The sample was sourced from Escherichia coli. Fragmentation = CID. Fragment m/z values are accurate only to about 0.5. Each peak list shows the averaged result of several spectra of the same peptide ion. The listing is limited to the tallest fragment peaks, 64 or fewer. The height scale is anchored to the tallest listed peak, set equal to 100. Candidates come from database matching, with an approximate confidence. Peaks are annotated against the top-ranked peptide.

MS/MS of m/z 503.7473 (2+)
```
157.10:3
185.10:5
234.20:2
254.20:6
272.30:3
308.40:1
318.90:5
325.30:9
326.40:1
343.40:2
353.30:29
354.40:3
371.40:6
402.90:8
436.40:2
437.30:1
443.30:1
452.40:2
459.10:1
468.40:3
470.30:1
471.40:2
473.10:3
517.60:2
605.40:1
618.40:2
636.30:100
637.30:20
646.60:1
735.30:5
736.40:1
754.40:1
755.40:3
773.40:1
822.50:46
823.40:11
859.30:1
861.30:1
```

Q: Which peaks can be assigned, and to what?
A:
- y6, 636.30
- y6++, 318.90
- y7 +V, 735.30
- y8 +S, 822.50
- b2 +AL, 185.10
- b3 +S, 272.30
- b4 +V, 371.40
- b5 +P, 468.40
- y8-H2O++, 402.90
- b3-H2O, 254.20
- b4-H2O, 353.30
- b8-H2O, 755.40
- a2, 157.10
- b4-H2O isotope, 354.40
- y6 isotope, 637.30
- y7 isotope, 736.40
- y8 isotope, 823.40

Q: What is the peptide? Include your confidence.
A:
1) ALSVPCSDSK | secure

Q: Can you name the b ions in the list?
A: b2, b3, b4 and b5.

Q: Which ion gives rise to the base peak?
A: m/z 636.30 is due to y6, that is, the last 6 residues (PCSDSK), charge 1+.